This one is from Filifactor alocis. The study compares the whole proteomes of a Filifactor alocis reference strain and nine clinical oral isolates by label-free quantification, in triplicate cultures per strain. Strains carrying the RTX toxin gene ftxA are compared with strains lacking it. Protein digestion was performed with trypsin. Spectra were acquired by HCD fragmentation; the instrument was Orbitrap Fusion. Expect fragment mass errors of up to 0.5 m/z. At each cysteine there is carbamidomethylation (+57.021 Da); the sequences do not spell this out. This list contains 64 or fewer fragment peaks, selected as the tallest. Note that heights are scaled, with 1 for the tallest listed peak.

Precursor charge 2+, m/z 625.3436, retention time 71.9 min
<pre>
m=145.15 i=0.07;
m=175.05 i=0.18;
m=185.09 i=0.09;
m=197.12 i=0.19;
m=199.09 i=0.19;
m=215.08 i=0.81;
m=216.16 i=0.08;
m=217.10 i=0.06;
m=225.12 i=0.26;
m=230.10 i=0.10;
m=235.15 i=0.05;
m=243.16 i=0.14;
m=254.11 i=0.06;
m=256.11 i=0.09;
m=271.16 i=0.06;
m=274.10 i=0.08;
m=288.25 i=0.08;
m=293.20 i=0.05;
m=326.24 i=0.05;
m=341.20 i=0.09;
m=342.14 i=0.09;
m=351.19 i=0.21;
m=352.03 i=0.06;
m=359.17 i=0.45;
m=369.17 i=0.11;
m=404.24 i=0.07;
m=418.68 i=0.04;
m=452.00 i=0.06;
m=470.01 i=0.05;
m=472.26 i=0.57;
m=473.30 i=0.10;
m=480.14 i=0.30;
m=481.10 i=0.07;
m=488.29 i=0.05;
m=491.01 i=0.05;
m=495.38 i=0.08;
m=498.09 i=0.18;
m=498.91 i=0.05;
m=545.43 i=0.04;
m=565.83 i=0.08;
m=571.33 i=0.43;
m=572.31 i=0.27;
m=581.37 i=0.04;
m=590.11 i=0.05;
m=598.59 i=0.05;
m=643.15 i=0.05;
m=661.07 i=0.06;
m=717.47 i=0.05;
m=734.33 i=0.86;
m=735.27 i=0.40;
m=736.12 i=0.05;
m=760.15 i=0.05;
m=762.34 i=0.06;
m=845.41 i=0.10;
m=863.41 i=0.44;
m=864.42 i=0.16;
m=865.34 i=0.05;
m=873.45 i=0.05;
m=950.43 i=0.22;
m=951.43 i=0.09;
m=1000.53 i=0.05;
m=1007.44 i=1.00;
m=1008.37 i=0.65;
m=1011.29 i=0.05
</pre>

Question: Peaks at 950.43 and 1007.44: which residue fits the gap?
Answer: With a residue mass of 57.02, glycine (G) matches the gap of 57.01.

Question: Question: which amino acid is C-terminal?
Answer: That is arginine (R).

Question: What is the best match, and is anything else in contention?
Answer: ELGSEYVIAIR
Probability correct: 99%

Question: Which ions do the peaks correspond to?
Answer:
175.05,y1
215.08,a2
225.12,b2-H2O
243.16,b2
271.16,y2-NH3
288.25,y2
341.20,y3-H2O
359.17,y3
369.17,b4-H2O
472.26,y4
473.30,y4 13C
498.09,b5-H2O
498.91,b5-H2O 13C
571.33,y5
717.47,y6-NH3
734.33,y6
735.27,y6 13C
845.41,y7-H2O
863.41,y7
864.42,y7 13C
873.45,b8-H2O
950.43,y8
951.43,y8 13C
1007.44,y9
1008.37,y9 13C